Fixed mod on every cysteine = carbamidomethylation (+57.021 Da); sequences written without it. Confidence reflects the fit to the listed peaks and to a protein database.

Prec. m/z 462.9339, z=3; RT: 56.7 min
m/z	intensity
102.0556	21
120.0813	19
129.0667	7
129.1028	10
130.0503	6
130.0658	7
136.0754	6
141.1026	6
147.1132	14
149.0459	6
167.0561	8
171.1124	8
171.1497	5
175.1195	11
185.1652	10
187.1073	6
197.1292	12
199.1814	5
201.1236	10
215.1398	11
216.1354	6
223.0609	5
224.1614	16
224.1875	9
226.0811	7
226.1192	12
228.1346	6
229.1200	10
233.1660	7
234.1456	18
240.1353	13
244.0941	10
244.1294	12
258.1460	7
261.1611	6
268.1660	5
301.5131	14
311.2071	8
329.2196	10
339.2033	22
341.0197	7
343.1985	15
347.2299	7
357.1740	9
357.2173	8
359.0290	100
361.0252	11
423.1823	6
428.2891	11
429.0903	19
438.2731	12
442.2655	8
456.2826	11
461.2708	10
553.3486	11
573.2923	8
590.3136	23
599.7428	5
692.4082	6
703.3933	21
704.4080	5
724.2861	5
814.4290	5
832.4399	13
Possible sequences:
- LGSVVVEIENLSK - very strong, 99%
Mods: none
Mass error: +2.4 ppm
Intensity explained: 41%
Bond coverage: 11 of 12
Residues whose order the peaks leave open: L1-G2
Peak labels: 102.0556 = E immonium, 129.1028 = y1-H2O, 147.1132 = y1, 171.1124 = b2, 216.1354 = y2-H2O, 226.1192 = internal GSV-H2O, 234.1456 = y2, 240.1353 = b3-H2O, 244.1294 = internal GSV, 258.1460 = b3, 329.2196 = y3-H2O, 339.2033 = b4-H2O, 343.1985 = y6-H2O^2, 347.2299 = y3, 357.2173 = b4, 428.2891 = a5, 438.2731 = b5-H2O, 456.2826 = b5, 461.2708 = y4, 573.2923 = y5-NH3, 590.3136 = y5, 703.3933 = y6, 814.4290 = y7-H2O, 832.4399 = y7

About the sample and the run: Organism of origin: Streptomyces peucetius subsp. caesius. The peptides come from proteins digested with trypsin. Recorded with HCD fragmentation (instrument: Q Exactive HF).